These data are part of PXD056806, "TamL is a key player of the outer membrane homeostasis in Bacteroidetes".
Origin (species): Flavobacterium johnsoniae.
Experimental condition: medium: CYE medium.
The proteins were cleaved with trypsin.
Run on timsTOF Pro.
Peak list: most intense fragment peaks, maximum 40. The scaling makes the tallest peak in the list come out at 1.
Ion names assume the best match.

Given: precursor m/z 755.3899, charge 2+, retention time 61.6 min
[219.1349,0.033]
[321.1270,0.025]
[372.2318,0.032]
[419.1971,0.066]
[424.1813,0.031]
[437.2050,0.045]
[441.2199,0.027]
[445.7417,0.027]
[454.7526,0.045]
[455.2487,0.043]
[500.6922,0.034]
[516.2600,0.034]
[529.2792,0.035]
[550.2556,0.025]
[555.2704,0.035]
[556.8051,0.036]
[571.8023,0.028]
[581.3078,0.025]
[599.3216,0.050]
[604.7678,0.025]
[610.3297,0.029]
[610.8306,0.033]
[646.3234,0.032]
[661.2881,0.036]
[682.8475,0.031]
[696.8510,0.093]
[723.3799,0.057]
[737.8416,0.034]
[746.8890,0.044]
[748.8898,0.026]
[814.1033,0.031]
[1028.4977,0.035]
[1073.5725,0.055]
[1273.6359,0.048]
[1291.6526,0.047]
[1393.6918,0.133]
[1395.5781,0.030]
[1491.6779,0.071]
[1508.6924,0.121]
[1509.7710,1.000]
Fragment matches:
- 219.1349: y2 +TV
- 437.2050: y4 +SM
- 372.2318: b3 +RKS
- 1073.5725: b9
- 1291.6526: b11 +SM
- 646.3234: b11++
- 696.8510: b12++ +T
- 419.1971: y4-H2O
- 581.3078: b5-NH3
- 454.7526: b8-H2O++
- 455.2487: b8-NH3++
- 571.8023: b10-H2O++
- 1273.6359: b11-H2O
- 746.8890: precursor-NH3++
- 1509.7710: precursor
Best hit: RKSPETNLFSMTV
Confidence: probable
Mods: none | Monoisotopic mass: 1508.7657 Da | Mass error: -0.3 ppm | Explained intensity: 61% | Bonds covered: 4 of 12 | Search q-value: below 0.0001 | Measured neutral mass: 1508.765 Da